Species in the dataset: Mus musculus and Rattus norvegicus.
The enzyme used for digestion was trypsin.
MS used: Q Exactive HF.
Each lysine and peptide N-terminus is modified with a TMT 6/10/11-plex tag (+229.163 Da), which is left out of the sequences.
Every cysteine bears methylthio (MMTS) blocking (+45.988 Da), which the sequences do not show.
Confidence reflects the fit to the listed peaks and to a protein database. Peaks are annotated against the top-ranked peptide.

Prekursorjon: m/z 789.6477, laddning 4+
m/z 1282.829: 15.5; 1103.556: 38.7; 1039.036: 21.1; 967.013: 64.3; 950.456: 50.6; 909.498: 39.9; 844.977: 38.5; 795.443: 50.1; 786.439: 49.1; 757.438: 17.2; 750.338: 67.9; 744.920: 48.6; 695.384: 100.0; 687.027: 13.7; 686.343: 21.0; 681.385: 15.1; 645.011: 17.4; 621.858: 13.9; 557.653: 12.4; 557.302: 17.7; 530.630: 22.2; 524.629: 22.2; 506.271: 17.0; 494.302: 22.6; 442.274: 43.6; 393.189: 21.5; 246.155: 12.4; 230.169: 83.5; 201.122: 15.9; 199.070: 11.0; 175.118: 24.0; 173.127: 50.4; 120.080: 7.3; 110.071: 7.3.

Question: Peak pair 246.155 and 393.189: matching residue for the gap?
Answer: The observed gap, 147.034, agrees with the residue mass of methionine (M) with oxidation, 147.035.

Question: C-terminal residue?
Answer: Arginine (R)

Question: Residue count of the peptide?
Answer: 24 residues in total.

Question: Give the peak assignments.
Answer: 173.127: int VT-CO | 175.118: y1 | 201.122: int VT | 230.169: cleaved tag | 246.155: y2 | 393.189: y3 | 442.274: y4-CH4SO | 494.302: b4++ | 506.271: y4 | 530.630: b10+++ | 557.302: y5-CH4SO | 621.858: b7-H2O++ | 645.011: b13+++ | 686.343: y6-CH4SO | 695.384: b8++ | 744.920: b9++ | 750.338: y6 | 786.439: b10-H2O++ | 795.443: b10++ | 844.977: b11++ | 909.498: b12++ | 950.456: y8 | 967.013: b13++ | 1039.036: b15++ | 1103.556: b16++

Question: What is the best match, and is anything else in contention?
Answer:
* KREDSVSEVTVEDSGESLEDLM(+15.99)AR, 0.99

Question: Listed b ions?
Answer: b4, b8, b9, b10, b11, b12, b13, b15 and b16.

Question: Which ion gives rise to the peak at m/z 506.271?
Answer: The signal at m/z 506.271 corresponds to y4, namely the last 4 residues (LMAR), charge 1+.